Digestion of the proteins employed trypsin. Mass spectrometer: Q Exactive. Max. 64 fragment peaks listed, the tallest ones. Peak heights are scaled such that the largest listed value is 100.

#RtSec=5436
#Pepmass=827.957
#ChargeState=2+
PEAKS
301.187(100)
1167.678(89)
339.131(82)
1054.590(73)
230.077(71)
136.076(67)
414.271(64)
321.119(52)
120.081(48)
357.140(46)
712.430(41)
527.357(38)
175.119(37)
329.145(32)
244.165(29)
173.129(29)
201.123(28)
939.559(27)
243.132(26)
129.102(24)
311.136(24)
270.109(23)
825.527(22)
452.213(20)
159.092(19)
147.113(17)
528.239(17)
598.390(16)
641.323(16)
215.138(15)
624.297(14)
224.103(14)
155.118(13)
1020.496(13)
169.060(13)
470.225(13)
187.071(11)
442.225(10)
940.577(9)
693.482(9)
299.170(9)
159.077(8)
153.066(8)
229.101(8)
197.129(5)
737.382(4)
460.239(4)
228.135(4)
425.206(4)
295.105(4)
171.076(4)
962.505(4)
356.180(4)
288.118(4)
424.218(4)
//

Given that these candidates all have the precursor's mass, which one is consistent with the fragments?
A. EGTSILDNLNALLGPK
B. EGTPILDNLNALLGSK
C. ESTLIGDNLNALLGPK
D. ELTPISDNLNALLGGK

Answer: A, EGTSILDNLNALLGPK. b and y ions that find a matching peak: 13 for A, 3 for B, 10 for C and 2 for D.

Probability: 99%
Ions assigned: 129.102 -> y1-18 | 147.113 -> y1 | 159.077 -> a2 | 169.060 -> b2-18 | 173.129 -> int. SI-28 | 187.071 -> b2 | 201.123 -> int. SI | 228.135 -> int. NL | 230.077 -> int. DN | 244.165 -> y2 | 270.109 -> b3-18 | 288.118 -> b3 | 299.170 -> int. LNA | 301.187 -> y3 | 357.140 -> b4-18 | 414.271 -> y4 | 470.225 -> b5-18 | 527.357 -> y5 | 598.390 -> y6 | 712.430 -> y7 | 825.527 -> y8 | 939.559 -> y9 | 1054.590 -> y10 | 1167.678 -> y11